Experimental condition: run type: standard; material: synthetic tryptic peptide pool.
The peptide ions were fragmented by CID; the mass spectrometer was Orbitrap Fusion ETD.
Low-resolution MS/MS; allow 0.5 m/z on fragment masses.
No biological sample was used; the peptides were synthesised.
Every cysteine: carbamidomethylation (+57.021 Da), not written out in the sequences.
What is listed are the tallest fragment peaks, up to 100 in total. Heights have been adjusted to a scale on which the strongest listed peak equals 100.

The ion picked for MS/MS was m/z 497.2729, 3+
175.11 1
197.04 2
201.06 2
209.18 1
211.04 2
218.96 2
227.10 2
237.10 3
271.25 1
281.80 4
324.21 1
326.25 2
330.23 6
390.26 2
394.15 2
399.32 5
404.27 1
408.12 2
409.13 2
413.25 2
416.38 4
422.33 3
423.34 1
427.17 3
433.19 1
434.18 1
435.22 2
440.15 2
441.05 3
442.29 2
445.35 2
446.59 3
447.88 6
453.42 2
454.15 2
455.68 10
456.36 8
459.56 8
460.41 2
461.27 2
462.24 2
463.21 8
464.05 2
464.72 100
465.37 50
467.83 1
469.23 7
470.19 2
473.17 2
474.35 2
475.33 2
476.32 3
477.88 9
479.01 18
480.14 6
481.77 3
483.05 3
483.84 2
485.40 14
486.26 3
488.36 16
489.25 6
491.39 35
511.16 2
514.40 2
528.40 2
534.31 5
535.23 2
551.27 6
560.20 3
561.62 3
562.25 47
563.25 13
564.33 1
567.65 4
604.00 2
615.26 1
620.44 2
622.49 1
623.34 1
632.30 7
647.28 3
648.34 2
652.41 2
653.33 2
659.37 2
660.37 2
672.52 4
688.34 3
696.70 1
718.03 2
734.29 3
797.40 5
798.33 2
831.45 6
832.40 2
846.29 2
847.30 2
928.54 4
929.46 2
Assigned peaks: y4 390.26; y6 +AV 560.20; y7 +S 647.28; y8 +S 734.29; y9 +P 831.45; y10 +P 928.54; y10++ 464.72; y11++ +V 514.40; y13++ +VH 632.30; b4 463.21; b5 +V 562.25; b14++ 672.52; y10-H2O++ 455.68; prec-H2O+++ 491.39; b4 iso1 464.05; b5 iso1 563.25; y7 iso1 648.34; y9 iso1 832.40; y10 iso1 929.46
What it could be:
* PEVHVPPSSAVSGVK (0.99)
Bond coverage: 9 of 14
Observed mass: 1488.797 Da
Order not shown by the fragments: P1-E2, V3-H4, A10-V11, S12-V14